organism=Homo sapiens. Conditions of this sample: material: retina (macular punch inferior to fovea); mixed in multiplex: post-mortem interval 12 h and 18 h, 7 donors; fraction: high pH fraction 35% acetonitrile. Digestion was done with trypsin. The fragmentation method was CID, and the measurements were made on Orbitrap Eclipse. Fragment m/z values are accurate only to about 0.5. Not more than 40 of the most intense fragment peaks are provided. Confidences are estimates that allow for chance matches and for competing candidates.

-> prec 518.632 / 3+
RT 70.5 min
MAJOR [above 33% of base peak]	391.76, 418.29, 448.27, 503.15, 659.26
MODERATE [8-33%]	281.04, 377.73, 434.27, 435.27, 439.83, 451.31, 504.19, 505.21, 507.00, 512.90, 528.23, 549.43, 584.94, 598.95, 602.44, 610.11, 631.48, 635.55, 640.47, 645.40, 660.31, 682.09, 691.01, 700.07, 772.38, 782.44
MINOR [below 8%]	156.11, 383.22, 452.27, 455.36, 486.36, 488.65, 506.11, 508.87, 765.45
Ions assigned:
ion	m/z
y1	156.11
y5	528.23
y6	659.26
y7	772.38
y8++	455.36
b1	418.29
b3	645.40
b4	782.44
b4++	391.76
b5++	448.27
b7++	549.43
b8++	598.95
b10++	700.07
y7-H2O++	377.73
b4-NH3	765.45
b9-H2O++	640.47
b10-H2O++	691.01
y6 13C	660.31
Proposed peptide: [TMTpro]-LLNHIMAVTTH
Chance of being right: 99%
Chemical formula: C63[13C]7H117N17[15N]2O18S
Calculated monoisotopic mass: 1552.8720 Da
Matched intensity: 62%
Bonds covered: 8 of 10
From protein: NADH dehydrogenase [ubiquinone] iron-sulfur protein 2, mitochondrial (NDUFS2, O75306)
Taxon: Homo sapiens
Neutral mass: 1552.874 Da
Termini: one end was not made by the enzyme